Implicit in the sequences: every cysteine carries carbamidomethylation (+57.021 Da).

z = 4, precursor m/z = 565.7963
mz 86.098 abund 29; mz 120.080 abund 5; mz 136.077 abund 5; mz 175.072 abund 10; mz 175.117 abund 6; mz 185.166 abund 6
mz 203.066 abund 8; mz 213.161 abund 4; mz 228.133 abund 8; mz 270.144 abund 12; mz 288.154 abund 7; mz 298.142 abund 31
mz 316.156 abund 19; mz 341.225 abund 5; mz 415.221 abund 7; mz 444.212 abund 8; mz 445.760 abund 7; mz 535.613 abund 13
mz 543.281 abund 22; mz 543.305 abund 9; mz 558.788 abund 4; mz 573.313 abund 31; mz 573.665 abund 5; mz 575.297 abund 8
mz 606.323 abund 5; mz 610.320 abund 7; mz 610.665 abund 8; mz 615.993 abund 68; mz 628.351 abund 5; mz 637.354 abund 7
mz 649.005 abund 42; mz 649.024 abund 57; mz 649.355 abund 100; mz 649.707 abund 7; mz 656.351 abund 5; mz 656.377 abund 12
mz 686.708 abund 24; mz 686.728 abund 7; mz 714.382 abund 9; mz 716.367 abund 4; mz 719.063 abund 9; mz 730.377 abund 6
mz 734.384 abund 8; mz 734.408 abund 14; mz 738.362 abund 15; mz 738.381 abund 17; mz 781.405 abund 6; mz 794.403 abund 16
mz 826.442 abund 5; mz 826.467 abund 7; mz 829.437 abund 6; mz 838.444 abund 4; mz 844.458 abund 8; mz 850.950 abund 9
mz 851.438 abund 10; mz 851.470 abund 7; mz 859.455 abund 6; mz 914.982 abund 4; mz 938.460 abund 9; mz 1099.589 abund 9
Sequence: DSIVQLCTARPERPMAFLR
Estimated confidence: 0.99
Formula: C97H162N30O28S2
Precursor mass error: -2.4 ppm
Cleavages seen: 9 of 18
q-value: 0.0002
Species: Homo sapiens
Measured neutral mass: 2259.156 Da
Order taken from the database: D1-S2, C7-E12, M15-L18
Annotation: y1 = 175.117; y5 = 637.354; y6 = 734.408; y7²⁺ = 445.760; y13³⁺ = 535.613; y14²⁺ = 859.455; y14³⁺ = 573.313; y15³⁺ = 615.993; y16³⁺ = 649.005; y17³⁺ = 686.708; b2 = 203.066; b3 = 316.156; b4 = 415.221; b5 = 543.281; b6 = 656.351; y9-NH3 = 1099.589; y10-NH3²⁺ = 628.351; y12-NH3²⁺ = 714.382; y13-NH3²⁺ = 794.403; y14-NH3²⁺ = 850.950; y15-NH3²⁺ = 914.982; b3-H2O = 298.142; a2 = 175.072; a3 = 288.154; internal IV-CO = 185.166; internal IV = 213.161; Imm-L/I = 86.098; Imm-F = 120.080

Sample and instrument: Organism: Homo sapiens. Deep one-shot shotgun proteome profiling of an adult human dermal fibroblast cell line using a two-meter monolithic silica C18 capillary column without prefractionation. Triplicate measurements were merged to build a customised protein database for a project on iPS cells. Tryptic digest of 4 µg cell lysate injected directly on a 2 m, 100 µm i.d. monolithic silica C18 capillary column; 8 h gradient at 500 nL/min; TripleTOF 5600; UniProt search, 1% FDR. The proteins had been digested by trypsin. Instrument = TripleTOF 5600.